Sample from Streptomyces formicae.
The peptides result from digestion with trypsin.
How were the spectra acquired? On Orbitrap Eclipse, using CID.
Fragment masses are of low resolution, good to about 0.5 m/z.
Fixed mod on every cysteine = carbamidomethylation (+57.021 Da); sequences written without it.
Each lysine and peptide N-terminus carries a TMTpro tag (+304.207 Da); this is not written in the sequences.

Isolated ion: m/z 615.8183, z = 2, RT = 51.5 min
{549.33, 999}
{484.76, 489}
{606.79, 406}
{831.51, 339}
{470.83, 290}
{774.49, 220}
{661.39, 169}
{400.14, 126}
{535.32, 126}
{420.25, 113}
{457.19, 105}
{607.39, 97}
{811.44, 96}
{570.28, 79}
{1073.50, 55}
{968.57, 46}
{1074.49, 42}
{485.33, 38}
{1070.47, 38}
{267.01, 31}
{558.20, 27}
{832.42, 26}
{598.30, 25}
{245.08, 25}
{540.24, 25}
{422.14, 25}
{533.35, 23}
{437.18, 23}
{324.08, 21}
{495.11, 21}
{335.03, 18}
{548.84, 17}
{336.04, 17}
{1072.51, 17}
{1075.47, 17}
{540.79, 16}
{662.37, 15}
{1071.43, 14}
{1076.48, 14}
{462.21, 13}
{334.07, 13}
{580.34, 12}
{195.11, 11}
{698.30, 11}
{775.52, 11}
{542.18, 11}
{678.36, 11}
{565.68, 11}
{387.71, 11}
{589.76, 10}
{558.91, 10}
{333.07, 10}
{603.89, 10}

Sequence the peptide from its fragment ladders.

The precursor ion (m/z 615.8183, charge 2+) has a neutral mass of 1229.622 Da.

y ladder from the C-terminus, baseline water + proton = 19.018:
y(n) 400.14: +381.12 = a gap, left open
y(n) 457.19: +57.05 = G
y(n) 570.28: +113.09 = L/I
y(n) 811.44: +241.16 = a gap consistent with L/I + Q
Step from the last y ion to MH+: 419.19 = D with the terminal +304.21

From the N-terminus, the b series, with one proton (1.007) as its origin:
b1 420.25: +419.24 = D with the terminal +304.21
b2 533.35: +113.10 = L/I
b3 661.39: +128.04 = Q
b4 774.49: +113.10 = L/I
b5 831.51: +57.02 = G
b6 968.57: +137.06 = H
MH+ minus water minus the last b ion: 244.05 = a gap consistent with D + E, or F + P, or L/I + M, or M(+15.99) + P

So far the sequence reads DLQLGH<244.05>, with masses in place of the unread parts. Any L could be I.

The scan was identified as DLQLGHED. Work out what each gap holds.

The gap of 244.05 is ED, calculated 244.070.
The whole peptide comes to 1229.621 Da, against 1229.622 measured.

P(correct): 0.99
Marked peaks: 245.08 [y2-H2O]; 400.14 [y3]; 420.25 [b1]; 457.19 [y4]; 484.76 [b6++]; 533.35 [b2]; 549.33 [b7++]; 570.28 [y5]; 606.79 [prec-H2O++]; 661.39 [b3]; 662.37 [b3 isotope]; 774.49 [b4]; 775.52 [b4 isotope]; 811.44 [y7]; 831.51 [b5]; 832.42 [b5 isotope]; 968.57 [b6]